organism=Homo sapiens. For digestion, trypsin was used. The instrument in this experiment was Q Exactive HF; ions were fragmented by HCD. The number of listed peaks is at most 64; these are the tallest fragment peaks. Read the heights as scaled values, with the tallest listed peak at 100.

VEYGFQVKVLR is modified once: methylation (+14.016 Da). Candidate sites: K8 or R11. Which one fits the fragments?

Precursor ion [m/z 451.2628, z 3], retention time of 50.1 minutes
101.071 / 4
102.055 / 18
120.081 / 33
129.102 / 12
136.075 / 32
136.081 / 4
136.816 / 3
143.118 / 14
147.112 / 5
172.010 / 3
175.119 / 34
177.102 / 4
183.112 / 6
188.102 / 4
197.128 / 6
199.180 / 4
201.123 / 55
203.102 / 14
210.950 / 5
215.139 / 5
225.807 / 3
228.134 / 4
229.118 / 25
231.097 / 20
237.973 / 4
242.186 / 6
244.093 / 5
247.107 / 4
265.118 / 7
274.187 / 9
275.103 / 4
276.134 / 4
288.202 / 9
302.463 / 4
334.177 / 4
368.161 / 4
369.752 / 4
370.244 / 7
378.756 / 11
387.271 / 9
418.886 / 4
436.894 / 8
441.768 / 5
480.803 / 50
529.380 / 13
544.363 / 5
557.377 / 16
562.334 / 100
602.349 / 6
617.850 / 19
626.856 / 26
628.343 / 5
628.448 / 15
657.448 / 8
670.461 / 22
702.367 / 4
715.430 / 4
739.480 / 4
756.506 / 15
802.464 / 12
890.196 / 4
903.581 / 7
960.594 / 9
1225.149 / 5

It is K8, and not R11, that fits y1 at 175.119, y2 at 288.202 and y3 at 387.271. It is on K8, making the peptide VEYGFQVK[Methyl]VLR.

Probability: 0.90
Peak labels: 175.12 -> y1, 288.20 -> y2, 387.27 -> y3, 529.38 -> y4, 628.45 -> y5, 756.51 -> y6, 378.76 -> y6++, 903.58 -> y7, 960.59 -> y8, 480.80 -> y8++, 562.33 -> y9++, 626.86 -> y10++, 229.12 -> b2, 370.24 -> y3-NH3, 739.48 -> y6-NH3, 617.85 -> y10-H2O++, 201.12 -> a2, 228.13 -> int(QV), 242.19 -> int(VK[Methyl]), 276.13 -> int(FQ), 368.16 -> int(YGF), 101.07 -> imm. Q, 102.06 -> imm. E, 120.08 -> imm. F, 136.08 -> imm. Y